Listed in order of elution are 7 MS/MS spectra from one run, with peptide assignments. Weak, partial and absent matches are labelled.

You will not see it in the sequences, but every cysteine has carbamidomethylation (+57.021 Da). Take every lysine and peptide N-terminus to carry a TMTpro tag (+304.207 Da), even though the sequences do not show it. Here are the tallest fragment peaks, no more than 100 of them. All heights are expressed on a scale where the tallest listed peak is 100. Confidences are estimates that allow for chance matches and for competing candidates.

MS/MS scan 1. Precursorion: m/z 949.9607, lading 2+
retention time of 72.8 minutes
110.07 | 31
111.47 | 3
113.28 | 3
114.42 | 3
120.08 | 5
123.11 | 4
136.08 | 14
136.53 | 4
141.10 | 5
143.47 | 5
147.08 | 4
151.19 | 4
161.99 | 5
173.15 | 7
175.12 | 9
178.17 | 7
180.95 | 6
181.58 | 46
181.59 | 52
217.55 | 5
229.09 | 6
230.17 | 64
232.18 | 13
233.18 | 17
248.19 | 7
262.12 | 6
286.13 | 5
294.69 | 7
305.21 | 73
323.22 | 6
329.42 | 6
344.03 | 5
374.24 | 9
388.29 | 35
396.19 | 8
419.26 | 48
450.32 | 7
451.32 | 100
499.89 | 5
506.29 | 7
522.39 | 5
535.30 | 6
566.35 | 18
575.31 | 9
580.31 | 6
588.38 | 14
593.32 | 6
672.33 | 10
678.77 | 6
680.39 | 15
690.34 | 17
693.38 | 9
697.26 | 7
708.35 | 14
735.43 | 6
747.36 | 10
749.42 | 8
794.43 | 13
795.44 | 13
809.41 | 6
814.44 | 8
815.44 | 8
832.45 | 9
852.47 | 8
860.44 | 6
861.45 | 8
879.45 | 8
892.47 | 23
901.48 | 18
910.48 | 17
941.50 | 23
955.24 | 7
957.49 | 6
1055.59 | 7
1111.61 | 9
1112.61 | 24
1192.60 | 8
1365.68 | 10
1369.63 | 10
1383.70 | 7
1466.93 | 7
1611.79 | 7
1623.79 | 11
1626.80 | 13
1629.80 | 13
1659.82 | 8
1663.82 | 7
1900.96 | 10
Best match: NSS(ph)DGIFNNDK, confident, 98%
Modifications: phosphorylation on S3
Intensity explained: 32%
Precursor neutral mass: 1897.907 Da
Residues the ladder does not order: S3-D4, G5-I6
Peak labels: 451.32 y1 +K; 566.35 y2 +D; 680.39 y3 +N; 794.43 y4 +N; 941.50 y5 +F; 1111.61 y7 +GI; 419.26 b1 +N; 506.29 b2 +S; 575.31 b3-H3PO4; 690.34 b4-H3PO4; 747.36 b5-H3PO4; 860.44 b6-H3PO4; 120.08 imm. F; 305.21 whole tag; 795.44 y4 isotope

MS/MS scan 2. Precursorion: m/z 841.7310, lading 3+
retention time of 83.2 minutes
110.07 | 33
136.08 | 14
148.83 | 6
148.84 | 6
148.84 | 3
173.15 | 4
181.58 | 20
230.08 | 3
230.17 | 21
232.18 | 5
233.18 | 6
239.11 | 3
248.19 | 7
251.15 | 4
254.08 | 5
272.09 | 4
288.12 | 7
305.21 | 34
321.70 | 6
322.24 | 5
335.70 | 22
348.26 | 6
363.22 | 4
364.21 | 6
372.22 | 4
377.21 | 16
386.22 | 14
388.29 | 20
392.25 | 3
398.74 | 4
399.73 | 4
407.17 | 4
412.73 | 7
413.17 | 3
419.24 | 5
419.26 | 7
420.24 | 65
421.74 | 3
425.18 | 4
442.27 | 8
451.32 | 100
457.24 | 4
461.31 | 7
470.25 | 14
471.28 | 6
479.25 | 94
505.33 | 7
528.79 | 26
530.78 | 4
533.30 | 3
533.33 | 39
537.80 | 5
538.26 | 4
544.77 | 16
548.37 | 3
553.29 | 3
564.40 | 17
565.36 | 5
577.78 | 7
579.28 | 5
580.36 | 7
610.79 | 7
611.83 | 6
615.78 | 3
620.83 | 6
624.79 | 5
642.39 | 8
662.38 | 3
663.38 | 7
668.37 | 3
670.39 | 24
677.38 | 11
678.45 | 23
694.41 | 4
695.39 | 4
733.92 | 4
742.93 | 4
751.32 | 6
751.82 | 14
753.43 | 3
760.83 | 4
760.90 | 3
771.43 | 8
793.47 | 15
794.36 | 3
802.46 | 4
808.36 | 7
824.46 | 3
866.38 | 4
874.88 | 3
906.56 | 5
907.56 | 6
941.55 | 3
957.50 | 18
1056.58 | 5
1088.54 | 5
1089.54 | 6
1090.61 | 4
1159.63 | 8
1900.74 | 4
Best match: DIHTADMCSS(ph)DLDNIK, leaning, 65% / DIHTADMCS(ph)SDLDNIK, doubtful, 35%
Localization is not certain.
Precursor neutral mass: 2522.171 Da
Peak labels (first sequence): 451.32 y1 +K; 564.40 y2 +I; 678.45 y3 +N; 793.47 y4 +D; 906.56 y5 +L; 420.24 b1 +D; 533.33 b2 +I; 670.39 b3 +H; 335.70 b3++; 771.43 b4 +T; 386.22 b4++; 421.74 b5++ +A; 957.50 b6 +D; 479.25 b6++; 1088.54 b7 +M; 544.77 b7++; 624.79 b8++ +C; 1090.61 y7-H3PO4; 753.43 b4-H2O; 377.21 b4-H2O++; 824.46 b5-H2O; 412.73 b5-H2O++; 470.25 b6-H2O++; 615.78 b8-H2O++; 392.25 a1; 505.33 a2; 642.39 a3; 230.08 internal DN; 239.11 internal HT; 251.15 internal IH; 288.12 internal TAD; 425.18 internal HTAD; 110.07 imm. H; 305.21 whole tag; 907.56 y5 isotope; 1089.54 b7 isotope

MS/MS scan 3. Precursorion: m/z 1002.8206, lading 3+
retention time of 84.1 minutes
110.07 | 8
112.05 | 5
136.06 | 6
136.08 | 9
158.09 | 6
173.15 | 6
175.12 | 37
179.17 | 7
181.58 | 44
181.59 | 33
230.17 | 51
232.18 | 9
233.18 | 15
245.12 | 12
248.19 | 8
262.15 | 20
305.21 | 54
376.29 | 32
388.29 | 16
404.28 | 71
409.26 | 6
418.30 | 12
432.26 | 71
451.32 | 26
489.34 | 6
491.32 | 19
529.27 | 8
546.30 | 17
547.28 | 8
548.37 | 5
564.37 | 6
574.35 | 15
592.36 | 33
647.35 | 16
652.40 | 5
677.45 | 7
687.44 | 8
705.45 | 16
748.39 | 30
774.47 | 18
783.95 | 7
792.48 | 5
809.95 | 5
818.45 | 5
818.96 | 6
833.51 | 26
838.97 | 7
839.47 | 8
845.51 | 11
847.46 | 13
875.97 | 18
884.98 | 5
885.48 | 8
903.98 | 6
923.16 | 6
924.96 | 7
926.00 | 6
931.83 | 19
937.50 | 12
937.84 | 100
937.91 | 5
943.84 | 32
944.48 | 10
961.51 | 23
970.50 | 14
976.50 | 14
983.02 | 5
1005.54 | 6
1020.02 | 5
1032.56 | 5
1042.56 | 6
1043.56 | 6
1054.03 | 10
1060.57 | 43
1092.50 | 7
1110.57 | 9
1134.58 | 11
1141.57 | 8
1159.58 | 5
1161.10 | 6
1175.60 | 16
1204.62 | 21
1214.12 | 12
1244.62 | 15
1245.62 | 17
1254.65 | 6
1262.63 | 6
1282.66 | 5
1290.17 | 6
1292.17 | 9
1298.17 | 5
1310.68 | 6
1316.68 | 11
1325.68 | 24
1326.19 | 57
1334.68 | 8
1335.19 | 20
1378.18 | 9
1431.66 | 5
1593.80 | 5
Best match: VSTIS(ph)ACEKS(ph)DVNVTTNGISR, confident, 99%
Modifications: phosphorylation on S5 and phosphorylation on S10
Intensity explained: 45%
Precursor neutral mass: 3005.440 Da
Residues the ladder does not order: S5-S10, G18-I19
Peak labels: 175.12 y1 +R; 262.15 y2 +S; 432.26 y4 +GI; 546.30 y5 +N; 647.35 y6 +T; 748.39 y7 +T; 847.46 y8 +V; 961.51 y9 +N; 1060.57 y10 +V; 1175.60 y11 +D; 404.28 b1 +V; 491.32 b2 +S; 592.36 b3 +T; 705.45 b4 +I; 158.09 y1-NH3; 245.12 y2-NH3; 529.27 y5-NH3; 944.48 y9-NH3; 1042.56 y10-H2O; 1244.62 y12-H3PO4; 838.97 y13-H3PO4++; 574.35 b3-H2O; 687.44 b4-H2O; 774.47 b5-H3PO4; 845.51 b6-H3PO4; 1005.54 b7-H3PO4; 1134.58 b8-H3PO4; 783.95 b9-H3PO4++; 924.96 b11-H3PO4++; 376.29 a1; 564.37 a3; 677.45 a4; 305.21 whole tag; 839.47 y13-H3PO4++ isotope; 1245.62 y12-H3PO4 isotope

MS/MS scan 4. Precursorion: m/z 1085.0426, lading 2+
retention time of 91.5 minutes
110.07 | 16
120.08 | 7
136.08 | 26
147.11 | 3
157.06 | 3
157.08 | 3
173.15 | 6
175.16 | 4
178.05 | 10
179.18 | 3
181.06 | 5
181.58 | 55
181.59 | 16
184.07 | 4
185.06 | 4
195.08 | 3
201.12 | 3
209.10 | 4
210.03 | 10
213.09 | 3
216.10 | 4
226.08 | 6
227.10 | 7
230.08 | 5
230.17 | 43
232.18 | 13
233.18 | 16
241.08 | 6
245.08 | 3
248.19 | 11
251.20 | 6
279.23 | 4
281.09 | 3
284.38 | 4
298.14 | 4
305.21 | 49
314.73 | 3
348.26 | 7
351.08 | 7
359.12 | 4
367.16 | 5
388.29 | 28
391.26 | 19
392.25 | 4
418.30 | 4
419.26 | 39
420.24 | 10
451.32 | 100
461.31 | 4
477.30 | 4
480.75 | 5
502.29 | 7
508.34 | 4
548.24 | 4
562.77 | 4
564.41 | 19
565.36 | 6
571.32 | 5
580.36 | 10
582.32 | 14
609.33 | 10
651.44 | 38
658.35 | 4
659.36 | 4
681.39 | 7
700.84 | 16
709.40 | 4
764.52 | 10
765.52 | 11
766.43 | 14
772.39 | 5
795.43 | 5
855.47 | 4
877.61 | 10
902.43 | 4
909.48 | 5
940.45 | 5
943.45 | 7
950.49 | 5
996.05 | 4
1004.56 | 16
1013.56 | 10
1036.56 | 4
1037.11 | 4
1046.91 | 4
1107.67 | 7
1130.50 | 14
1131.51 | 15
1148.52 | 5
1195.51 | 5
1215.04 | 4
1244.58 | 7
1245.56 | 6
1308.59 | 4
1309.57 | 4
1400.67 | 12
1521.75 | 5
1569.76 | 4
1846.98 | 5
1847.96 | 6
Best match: NM(ox)S(ph)SNENDIISLK, tentative, 55% / NM(ox)SS(ph)NENDIISLK, tentative, 45%
Localization is not certain.
Precursor neutral mass: 2168.071 Da
Peak labels (first sequence): 451.32 y1 +K; 564.41 y2 +L; 651.44 y3 +S; 764.52 y4 +I; 877.61 y5 +I; 419.26 b1 +N; 502.29 b2-CH4SO; 391.26 a1; 359.12 internal END; 305.21 whole tag

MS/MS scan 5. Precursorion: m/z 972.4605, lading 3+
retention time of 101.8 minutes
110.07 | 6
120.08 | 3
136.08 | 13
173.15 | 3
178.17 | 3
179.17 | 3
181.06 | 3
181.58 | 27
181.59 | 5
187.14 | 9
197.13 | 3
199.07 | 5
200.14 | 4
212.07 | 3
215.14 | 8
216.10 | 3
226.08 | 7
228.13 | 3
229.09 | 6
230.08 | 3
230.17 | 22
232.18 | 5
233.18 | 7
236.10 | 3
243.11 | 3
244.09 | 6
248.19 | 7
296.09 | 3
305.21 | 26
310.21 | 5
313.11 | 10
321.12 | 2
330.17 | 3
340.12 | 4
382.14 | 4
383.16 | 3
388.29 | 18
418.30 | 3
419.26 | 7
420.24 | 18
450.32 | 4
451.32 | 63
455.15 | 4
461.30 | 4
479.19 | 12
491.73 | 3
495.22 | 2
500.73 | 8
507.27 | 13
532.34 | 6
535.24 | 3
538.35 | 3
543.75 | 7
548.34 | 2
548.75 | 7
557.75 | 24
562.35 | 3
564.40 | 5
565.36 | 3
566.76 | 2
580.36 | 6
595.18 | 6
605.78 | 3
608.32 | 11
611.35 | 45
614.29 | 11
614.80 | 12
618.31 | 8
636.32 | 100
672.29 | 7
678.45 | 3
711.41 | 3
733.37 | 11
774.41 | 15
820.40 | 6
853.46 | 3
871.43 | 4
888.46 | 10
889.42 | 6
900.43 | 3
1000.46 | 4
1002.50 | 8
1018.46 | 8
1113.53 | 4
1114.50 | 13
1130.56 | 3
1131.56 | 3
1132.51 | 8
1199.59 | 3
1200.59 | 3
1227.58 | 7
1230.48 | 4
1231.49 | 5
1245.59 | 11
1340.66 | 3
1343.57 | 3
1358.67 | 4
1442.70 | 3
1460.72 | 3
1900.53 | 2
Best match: DSEPSS(ph)ENLLTLDQNNYCK, fairly confident, 95%
Modifications: phosphorylation on S6
Intensity explained: 61%
Precursor neutral mass: 2914.360 Da
Residues the ladder does not order: S6-N8, L10-T11
Peak labels: 451.32 y1 +K; 611.35 y2 +C; 774.41 y3 +Y; 888.46 y4 +N; 1002.50 y5 +N; 1130.56 y6 +Q; 1245.59 y7 +D; 1358.67 y8 +L; 420.24 b1 +D; 507.27 b2 +S; 636.32 b3 +E; 733.37 b4 +P; 820.40 b5 +S; 1230.48 b8 +S(ph)EN; 1343.57 b9 +L; 871.43 y4-NH3; 1113.53 y6-NH3; 1227.58 y7-H2O; 614.29 y7-H2O++; 1340.66 y8-H2O; 1442.70 y9-NH3; 618.31 b3-H2O; 889.42 b6-H3PO4; 1018.46 b7-H3PO4; 1132.51 b8-H3PO4; 608.32 a3; 187.14 internal LT-CO; 197.13 internal LT-H2O; 200.14 internal NL-CO; 215.14 internal LT; 216.10 internal EN-CO; 226.08 internal EN-H2O; 228.13 internal NL; 229.09 internal NN; 243.11 internal QN; 244.09 internal EN; 330.17 internal TLD; 595.18 internal PSS(ph)EN; 136.08 imm. Y; 305.21 whole tag; 614.80 y7-H2O++ isotope; 1131.56 y6 isotope; 1231.49 b8 isotope

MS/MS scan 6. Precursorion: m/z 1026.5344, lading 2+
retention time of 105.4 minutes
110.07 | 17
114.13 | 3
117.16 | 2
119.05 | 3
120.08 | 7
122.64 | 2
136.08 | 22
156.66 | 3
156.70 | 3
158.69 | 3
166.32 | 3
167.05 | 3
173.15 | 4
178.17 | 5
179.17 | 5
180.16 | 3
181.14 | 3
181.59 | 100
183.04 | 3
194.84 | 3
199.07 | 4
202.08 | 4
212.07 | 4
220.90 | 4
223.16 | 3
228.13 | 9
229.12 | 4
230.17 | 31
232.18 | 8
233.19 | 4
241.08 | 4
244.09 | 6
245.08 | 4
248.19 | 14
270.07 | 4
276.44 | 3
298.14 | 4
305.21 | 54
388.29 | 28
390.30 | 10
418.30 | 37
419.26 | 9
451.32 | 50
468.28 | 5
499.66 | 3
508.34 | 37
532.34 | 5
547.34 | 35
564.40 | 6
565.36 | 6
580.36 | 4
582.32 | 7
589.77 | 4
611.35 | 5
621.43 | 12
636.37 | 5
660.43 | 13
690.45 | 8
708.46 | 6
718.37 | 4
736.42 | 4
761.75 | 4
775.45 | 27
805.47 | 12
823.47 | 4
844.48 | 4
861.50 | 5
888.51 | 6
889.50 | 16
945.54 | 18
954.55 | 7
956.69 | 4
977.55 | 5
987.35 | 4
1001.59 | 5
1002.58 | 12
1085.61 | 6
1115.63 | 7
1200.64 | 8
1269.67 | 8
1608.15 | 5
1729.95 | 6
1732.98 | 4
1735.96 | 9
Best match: IEIDNLM(ox)DS(ph)IGK, confident, 99%
Modifications: oxidation on M7 and phosphorylation on S9
Intensity explained: 41%
Precursor neutral mass: 2051.054 Da
Residues the ladder does not order: M7-S9
Peak labels: 451.32 y1 +K; 508.34 y2 +G; 621.43 y3 +I; 418.30 b1 +I; 547.34 b2 +E; 660.43 b3 +I; 775.45 b4 +D; 889.50 b5 +N; 1002.58 b6 +L; 690.45 y4-H3PO4; 805.47 y5-H3PO4; 1085.61 b7-CH4SO; 1200.64 b8-CH4SO; 390.30 a1; 861.50 a5; 977.55 prec-H3PO4++; 305.21 whole tag

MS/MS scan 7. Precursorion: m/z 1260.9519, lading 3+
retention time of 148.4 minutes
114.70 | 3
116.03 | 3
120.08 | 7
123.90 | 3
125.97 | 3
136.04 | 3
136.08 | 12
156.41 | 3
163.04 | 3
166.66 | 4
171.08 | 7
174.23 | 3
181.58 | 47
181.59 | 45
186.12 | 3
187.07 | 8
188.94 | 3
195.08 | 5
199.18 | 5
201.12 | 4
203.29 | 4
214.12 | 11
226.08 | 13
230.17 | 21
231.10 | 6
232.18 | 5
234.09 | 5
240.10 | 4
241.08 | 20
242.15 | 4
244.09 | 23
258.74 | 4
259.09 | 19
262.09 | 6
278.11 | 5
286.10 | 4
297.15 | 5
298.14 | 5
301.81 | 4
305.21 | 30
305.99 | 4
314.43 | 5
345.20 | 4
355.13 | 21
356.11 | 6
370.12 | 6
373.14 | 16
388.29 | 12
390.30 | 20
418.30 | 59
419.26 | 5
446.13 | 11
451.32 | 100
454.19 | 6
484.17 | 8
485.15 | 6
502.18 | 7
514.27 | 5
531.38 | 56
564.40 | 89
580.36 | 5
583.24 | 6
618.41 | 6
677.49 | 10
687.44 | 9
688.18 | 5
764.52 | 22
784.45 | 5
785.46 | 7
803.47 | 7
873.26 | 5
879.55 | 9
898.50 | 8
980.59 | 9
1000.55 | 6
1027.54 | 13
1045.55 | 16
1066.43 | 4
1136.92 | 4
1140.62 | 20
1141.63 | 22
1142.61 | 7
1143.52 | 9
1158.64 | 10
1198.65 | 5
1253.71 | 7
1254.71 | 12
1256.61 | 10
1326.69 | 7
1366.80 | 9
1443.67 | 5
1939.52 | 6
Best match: IISS(ph)DNELGEENEEEENVIICTDSILK, confident, 98%
Modifications: phosphorylation on S4
Intensity explained: 62%
Precursor neutral mass: 3779.834 Da
Residues the ladder does not order: S4-E7, G9-V18
Peak labels: 451.32 y1 +K; 564.40 y2 +L; 677.49 y3 +I; 764.52 y4 +S; 879.55 y5 +D; 980.59 y6 +T; 1140.62 y7 +C; 1253.71 y8 +I; 1366.80 y9 +I; 418.30 b1 +I; 531.38 b2 +I; 618.41 b3 +S; 1143.52 b7; 1256.61 b8 +L; 687.44 b4-H3PO4; 1045.55 b7-H3PO4; 1158.64 b8-H3PO4; 390.30 a1; 186.12 internal NV-CO; 187.07 internal GE; 201.12 internal IS; 214.12 internal NV; 226.08 internal NE-H2O; 231.10 internal EE-CO; 234.09 internal CT-CO; 241.08 internal EE-H2O; 244.09 internal NE; 259.09 internal EE; 262.09 internal CT; 355.13 internal EEN-H2O; 373.14 internal EEN; 502.18 internal EENE; 305.21 whole tag; 1141.63 y7 isotope

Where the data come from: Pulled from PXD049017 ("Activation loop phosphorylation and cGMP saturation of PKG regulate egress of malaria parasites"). The sample analysed here came from Plasmodium falciparum 3D7. Saponin-lysed schizonts, urea extraction, LysC/trypsin digestion, TMTpro 18-plex labelling, SMOAC (TiO2 and Fe-NTA) phosphopeptide enrichment, high-pH reversed-phase fractionation; nanoLC on 50 cm EASY-Spray column, Orbitrap DDA with HCD MS2 and SPS MS3. The sample: strain: 3D7; material: schizonts; treatment: compound 2 for 2 h then washout for 15 min; extract: phosphopeptides (SMOAC TiO2 and Fe-NTA), high pH reversed-phase fraction; tmt mix: PKG-GFP control, pkg T695A and pkg T695E lines (rapamycin treated), 3 biological x 2 technical replicates; fraction: 4. Protease for the digest: trypsin. The instrument was Orbitrap Eclipse, and the fragmentation method was HCD.